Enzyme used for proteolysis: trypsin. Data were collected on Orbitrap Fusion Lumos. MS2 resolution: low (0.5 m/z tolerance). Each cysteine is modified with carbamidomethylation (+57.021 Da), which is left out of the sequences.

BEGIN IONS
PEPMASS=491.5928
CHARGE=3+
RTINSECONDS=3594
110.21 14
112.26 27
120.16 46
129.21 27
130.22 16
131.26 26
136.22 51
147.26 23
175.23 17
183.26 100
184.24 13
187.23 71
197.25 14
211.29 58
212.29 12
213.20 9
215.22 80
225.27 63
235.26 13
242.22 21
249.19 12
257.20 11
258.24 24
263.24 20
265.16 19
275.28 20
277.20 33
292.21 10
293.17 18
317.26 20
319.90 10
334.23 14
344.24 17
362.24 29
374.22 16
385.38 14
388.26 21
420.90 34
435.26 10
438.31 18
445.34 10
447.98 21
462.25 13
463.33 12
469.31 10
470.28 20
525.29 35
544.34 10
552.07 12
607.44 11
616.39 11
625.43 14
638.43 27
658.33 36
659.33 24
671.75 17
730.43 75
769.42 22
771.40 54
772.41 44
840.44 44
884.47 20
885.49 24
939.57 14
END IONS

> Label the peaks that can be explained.
- immonium H, 110.21
- immonium Y, 136.22
- y1, 175.23
- b2, 242.22
- y5^2, 263.24
- y3, 317.26
- y6^2, 319.90
- y7^2, 385.38
- y4, 388.26
- y8^2, 420.90
- y9^2, 470.28
- y5, 525.29
- y10^2, 552.07
- y11^2 or b5-17, 616.39
- y6, 638.43
- y7, 769.42
- y8, 840.44
- y9, 939.57

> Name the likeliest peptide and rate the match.
1) LQEYVAMLHAAAR	99%

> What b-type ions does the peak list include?
b2.

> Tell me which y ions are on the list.
y1, y3, y4, y5, y6, y7, y8, y9 and y10.